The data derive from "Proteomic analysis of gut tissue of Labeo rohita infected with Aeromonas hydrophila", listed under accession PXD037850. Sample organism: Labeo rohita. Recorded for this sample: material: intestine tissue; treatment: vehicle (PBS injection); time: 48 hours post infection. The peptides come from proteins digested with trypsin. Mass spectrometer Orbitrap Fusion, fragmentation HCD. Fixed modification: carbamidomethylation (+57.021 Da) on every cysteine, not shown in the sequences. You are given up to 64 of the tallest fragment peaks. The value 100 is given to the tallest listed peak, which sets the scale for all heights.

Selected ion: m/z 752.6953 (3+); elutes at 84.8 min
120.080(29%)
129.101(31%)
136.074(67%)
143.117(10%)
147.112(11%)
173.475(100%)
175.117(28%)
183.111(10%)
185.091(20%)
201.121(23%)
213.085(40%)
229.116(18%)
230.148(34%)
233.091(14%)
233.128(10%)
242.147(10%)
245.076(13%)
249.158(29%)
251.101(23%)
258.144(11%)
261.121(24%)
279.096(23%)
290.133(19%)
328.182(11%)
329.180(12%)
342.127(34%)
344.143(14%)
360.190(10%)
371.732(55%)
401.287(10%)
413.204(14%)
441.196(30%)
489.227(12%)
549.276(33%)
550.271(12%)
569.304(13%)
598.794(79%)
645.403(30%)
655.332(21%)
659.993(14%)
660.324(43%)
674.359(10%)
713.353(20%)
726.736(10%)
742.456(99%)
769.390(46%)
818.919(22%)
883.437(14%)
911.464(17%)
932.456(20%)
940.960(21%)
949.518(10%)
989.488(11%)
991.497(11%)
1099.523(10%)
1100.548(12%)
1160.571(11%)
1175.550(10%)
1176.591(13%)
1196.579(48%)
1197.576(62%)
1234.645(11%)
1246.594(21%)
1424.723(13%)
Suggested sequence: YDPDEVLDLPGMSFKPNYR
Confidence: very strong, 99%
Theoretical neutral mass: 2255.0569 Da
Matched intensity: 44%
Bond coverage: 11 of 18
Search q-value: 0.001
Stretches of unproven order: Y1-D2, L7-D8, G11-M12, S13-K15, P16-Y18
Labelled peaks: 598.794: y10++; 136.074: immonium Y; 1197.576: y10 iso1; 1196.579: y10; 769.390: y13++; 342.127: internal PDE; 549.276: y4; 441.196: internal PDEV; 120.080: immonium F; 175.117: y1; 251.101: a2; 279.096: b2; 818.919: y14++; 655.332: y11++; 940.960: y16++; 932.456: y16-NH3++; 911.464: y7; 344.143: internal DEV; 883.437: y15++; 659.993: y17+++; 550.271: y9++; 989.488: y17++; 328.182: internal VLD; 1099.523: y9